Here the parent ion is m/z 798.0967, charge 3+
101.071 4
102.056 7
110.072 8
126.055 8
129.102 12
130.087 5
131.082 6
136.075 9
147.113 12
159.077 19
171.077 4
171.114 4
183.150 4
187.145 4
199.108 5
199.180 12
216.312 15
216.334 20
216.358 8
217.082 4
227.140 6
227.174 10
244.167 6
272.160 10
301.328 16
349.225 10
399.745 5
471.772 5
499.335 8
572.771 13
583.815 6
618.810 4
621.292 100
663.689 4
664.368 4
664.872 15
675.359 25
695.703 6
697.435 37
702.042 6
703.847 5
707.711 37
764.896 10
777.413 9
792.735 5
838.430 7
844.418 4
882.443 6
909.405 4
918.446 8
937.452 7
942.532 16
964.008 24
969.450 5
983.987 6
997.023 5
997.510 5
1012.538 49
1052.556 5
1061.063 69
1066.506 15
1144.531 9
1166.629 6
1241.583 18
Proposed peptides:
1) SALPPPSLQTSEELGSTPTPVRK | 90%
Mods: none
Calculated mass: 2391.2646 Da
Precursor mass error: +1.6 ppm
Share of listed intensity explained: 43%
Backbone bonds with an ion: 9 of 22
Assignments:
147.11 y(1)
499.34 y(4)
697.44 y(6)
349.23 y(6)(2+)
399.75 y(7)(2+)
942.53 y(9)
471.77 y(9)(2+)
964.01 y(18)(2+)
1012.54 y(19)(2+)
1061.06 y(20)(2+)
707.71 y(20)(3+)
159.08 b(2)
272.16 b(3)
129.10 y(1)-18
130.09 y(1)-17
1052.56 y(20)-17(2+)
131.08 a(2)
244.17 a(3)
101.07 immonium Q
102.06 immonium E

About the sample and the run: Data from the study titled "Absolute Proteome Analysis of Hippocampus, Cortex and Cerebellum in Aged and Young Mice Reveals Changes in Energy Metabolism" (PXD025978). The sample derives from Mus musculus. Conditions of this sample: strain: C57BL/10J; extract: SDS lysate, MED FASP LysC and trypsin digest. Protease for the digest: trypsin. The mass spectrometer used was Q Exactive HF, with HCD as the fragmentation method.